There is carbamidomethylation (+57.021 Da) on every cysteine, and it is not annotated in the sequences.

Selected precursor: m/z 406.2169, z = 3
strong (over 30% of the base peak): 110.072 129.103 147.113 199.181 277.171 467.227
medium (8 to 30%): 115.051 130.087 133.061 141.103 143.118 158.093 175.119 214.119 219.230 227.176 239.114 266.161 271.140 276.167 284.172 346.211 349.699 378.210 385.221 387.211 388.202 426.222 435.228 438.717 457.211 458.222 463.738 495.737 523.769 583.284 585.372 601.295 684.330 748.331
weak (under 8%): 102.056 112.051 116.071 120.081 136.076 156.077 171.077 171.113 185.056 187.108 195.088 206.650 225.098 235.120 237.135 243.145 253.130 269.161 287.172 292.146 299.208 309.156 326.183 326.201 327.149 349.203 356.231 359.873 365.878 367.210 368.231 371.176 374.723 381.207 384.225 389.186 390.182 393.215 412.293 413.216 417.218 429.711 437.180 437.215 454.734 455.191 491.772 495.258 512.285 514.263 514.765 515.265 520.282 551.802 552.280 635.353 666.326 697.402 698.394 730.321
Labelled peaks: 102.056 (imm E), 110.072 (imm H), 129.103 (y1-H2O), 130.087 (y1-NH3), 147.113 (y1), 199.181 (a2), 227.176 (b2), 266.161 (y2-H2O), 284.172 (y2), 292.146 (y5-H2O^2), 367.210 (y3-H2O), 385.221 (y3), 455.191 (internal-SETH), 463.738 (y7-CH4SO^2), 495.737 (y7^2), 514.263 (y4), 520.282 (y8-CH4SO^2), 552.280 (y8^2), 583.284 (y5-H2O), 601.295 (y5), 684.330 (y6-CH4SO), 730.321 (y6-H2O), 748.331 (y6)
Proposed peptide: LIK[GG]M[Oxidation]SETHK
Confidence: very high
Molecular formula: C51H89N15O17S
Calculated mass: 1215.6282 Da
Error: +0.6 ppm
Intensity explained: 40%
Backbone bonds with an ion: 8 of 8
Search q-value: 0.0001
From protein: ATP-dependent RNA helicase SUPV3L1, mitochondrial (SUPV3L1, Q8IYB8)
Position in protein: 676-684
Organism: Homo sapiens
Measured neutral mass: 1215.629 Da

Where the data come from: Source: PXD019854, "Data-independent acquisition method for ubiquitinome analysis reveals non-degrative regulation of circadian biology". The sample originates from Homo sapiens. The study develops a data-independent acquisition workflow for antibody-enriched diGly (ubiquitin remnant) peptides and applies it to TNF signaling and the circadian ubiquitinome in human cell lines. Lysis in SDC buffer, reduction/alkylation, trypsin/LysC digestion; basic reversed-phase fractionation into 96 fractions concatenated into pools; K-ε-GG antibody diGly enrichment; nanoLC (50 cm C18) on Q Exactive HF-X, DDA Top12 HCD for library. Experimental condition: strain: U2OS; material: cells; treatment: MG132 (proteasome inhibitor); dose: 10 µM; time: 4 h; medium: DMEM with 10% fetal bovine serum; extract: diGly (K-ε-GG) antibody enrichment; fraction: pool P1. The peptides come from proteins digested with trypsin. Fragmented by HCD.